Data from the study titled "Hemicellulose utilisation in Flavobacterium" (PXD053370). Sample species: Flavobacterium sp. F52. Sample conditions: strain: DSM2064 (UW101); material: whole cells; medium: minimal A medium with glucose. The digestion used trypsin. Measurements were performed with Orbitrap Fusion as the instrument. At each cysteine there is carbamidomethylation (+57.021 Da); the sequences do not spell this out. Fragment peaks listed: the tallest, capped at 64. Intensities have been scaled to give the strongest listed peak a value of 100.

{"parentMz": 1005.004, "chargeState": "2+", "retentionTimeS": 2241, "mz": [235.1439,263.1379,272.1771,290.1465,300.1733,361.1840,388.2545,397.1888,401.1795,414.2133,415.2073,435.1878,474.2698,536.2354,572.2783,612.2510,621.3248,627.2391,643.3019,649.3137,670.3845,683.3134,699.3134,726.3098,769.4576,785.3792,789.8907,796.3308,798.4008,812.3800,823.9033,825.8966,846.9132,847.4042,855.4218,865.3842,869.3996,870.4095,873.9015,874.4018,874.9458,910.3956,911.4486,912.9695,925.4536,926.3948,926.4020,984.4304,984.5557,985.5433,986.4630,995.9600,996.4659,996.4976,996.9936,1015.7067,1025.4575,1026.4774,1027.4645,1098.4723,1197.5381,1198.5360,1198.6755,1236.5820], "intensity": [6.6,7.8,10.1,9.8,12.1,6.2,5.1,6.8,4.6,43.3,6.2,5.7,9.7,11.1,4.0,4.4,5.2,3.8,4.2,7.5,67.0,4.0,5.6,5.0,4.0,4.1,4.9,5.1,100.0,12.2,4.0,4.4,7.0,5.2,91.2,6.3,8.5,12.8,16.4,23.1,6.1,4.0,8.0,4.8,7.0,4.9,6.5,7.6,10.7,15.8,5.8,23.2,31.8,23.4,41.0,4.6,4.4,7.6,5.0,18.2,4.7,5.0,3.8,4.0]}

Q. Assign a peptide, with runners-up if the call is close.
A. WINPGDENVTNVPVIADR (prob. 99%)

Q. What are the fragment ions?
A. a2 272.1771; y2 290.1465; b2 300.1733; y3 361.1840; b3-NH3 397.1888; b3 414.2133; y4 474.2698; y6 670.3845; b6 683.3134; y7 769.4576; y15-NH3++ 789.8907; y15++ 798.4008; y16-NH3++ 846.9132; y16++ 855.4218; b8 926.4020; y9 984.5557; precursor-NH3++ 996.4976; precursor-NH3++ M+1 996.9936; b9 1025.4575
Apparently also in the isolation window: YVIDGTYVNDPEADFYK/2 at m/z 1004.96, with b2 263.1379; b7 812.3800; y7 869.3996; b8 911.4486; y8 984.4304; y9 1098.4723; y10 1197.5381